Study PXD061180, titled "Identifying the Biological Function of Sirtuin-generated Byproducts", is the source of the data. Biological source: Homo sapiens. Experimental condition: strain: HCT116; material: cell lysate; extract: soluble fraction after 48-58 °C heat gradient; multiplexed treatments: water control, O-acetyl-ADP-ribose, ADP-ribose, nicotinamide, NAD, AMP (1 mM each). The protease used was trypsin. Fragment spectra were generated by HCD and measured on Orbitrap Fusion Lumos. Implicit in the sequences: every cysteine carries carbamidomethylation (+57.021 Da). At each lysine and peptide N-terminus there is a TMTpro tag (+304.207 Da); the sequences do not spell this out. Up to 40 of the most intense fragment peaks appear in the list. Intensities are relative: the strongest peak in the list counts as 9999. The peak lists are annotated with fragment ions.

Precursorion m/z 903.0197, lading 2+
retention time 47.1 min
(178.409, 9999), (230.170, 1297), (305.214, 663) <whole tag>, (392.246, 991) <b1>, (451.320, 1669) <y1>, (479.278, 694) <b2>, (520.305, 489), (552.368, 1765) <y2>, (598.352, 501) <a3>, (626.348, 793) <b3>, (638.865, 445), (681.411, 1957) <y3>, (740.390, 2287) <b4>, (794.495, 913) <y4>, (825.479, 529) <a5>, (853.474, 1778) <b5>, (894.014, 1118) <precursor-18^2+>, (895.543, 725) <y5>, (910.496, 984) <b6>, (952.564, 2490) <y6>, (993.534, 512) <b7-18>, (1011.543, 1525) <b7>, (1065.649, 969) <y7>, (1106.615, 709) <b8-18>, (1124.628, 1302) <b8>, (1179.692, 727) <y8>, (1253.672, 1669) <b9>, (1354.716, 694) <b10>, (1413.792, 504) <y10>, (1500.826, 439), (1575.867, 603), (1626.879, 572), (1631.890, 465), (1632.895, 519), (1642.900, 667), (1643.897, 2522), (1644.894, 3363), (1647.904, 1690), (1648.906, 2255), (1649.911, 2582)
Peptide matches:
- SSFNLGTIETK | 0.99
Modified residues: only the fixed ones | Molecular formula: C68[13C]14H135N15[15N]4O25 | Cleavages seen: 10 of 10 | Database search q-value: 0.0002 | From protein: Nuclear pore complex protein Nup153 (NUP153, P49790) | Protein positions: 1046-1056 | Protein's organism: Homo sapiens | Precursor neutral mass: 1804.025 Da | Order taken from the database: none